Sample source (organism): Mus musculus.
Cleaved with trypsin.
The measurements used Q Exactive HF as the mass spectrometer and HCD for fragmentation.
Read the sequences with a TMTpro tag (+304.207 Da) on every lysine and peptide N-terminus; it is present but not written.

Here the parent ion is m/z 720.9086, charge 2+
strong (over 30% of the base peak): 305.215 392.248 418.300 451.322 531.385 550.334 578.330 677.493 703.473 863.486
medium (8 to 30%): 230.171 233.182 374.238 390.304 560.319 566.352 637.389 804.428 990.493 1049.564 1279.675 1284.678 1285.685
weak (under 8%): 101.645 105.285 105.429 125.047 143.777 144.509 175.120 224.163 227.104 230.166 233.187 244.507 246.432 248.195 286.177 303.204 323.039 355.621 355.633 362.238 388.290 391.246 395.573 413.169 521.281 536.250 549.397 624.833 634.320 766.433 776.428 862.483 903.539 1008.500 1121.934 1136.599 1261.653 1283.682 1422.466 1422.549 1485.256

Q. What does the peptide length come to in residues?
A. It has 7 residues.

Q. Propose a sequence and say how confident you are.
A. SWPEADK
Confidence: 0.99
Could also be: none found

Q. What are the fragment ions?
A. [(227.104, "PE internal"), (305.215, "intact tag"), (392.248, "b1"), (413.169, "PEAD internal"), (451.322, "y1"), (550.334, "a2"), (560.319, "b2-H2O"), (566.352, "y2"), (578.330, "b2"), (637.389, "y3"), (766.433, "y4"), (776.428, "a4"), (804.428, "b4"), (863.486, "y5"), (990.493, "b6"), (1049.564, "y6")]

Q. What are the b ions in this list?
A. b1, b2, b4 and b6.

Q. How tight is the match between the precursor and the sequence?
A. A theoretical m/z of 720.9026 puts the error at +8.4 ppm.